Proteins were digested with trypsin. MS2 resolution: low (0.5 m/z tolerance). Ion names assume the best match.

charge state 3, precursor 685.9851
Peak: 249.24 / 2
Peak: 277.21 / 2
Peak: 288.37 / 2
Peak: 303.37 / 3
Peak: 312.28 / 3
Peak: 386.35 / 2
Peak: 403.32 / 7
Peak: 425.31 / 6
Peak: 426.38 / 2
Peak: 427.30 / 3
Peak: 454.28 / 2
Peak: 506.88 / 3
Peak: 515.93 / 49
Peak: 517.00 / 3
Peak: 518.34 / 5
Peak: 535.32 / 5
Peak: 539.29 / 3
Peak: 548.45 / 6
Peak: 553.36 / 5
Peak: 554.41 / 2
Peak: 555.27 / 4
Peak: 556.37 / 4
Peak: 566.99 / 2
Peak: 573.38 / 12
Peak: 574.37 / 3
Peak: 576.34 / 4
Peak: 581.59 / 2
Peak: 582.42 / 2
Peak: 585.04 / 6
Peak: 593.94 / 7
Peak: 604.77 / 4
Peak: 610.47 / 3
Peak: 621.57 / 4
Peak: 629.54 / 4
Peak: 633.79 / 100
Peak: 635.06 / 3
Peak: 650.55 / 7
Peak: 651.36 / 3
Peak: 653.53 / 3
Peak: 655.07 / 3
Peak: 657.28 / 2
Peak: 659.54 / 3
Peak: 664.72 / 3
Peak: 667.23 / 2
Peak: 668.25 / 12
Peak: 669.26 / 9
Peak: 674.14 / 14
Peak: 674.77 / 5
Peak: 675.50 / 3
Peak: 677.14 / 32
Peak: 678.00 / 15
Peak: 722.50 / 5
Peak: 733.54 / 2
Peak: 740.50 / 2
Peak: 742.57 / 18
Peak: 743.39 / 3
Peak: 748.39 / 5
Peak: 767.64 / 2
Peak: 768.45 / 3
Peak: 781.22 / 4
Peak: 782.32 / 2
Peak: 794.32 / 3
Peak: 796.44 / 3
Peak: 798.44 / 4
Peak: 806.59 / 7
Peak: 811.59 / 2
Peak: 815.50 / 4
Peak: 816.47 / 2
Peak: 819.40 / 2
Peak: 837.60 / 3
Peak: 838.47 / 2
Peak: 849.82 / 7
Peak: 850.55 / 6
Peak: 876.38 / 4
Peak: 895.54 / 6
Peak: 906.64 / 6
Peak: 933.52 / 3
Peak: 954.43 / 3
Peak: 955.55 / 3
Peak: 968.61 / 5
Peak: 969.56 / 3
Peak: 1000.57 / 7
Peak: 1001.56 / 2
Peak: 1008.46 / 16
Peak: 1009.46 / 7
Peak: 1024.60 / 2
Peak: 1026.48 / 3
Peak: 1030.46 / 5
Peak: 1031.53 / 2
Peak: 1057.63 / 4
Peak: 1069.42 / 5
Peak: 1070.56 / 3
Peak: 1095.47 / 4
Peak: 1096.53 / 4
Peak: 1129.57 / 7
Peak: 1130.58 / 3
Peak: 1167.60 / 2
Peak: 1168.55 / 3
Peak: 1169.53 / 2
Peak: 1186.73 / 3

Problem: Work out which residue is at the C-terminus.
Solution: Arginine, R.

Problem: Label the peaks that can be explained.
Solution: y2 at 288.37; y4 at 518.34; y7 at 819.40; y9 at 933.52; y10 at 1030.46; y10++ at 515.93; y15++ at 742.57; b10 at 1026.48; b10-H2O at 1008.46; b5 or y11++ at 573.38; b10-H2O isotope at 1009.46; y10 isotope at 1031.53

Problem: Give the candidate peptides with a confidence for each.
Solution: EDLSKPSGPDPGGEGDTELR
Posterior probability: 99%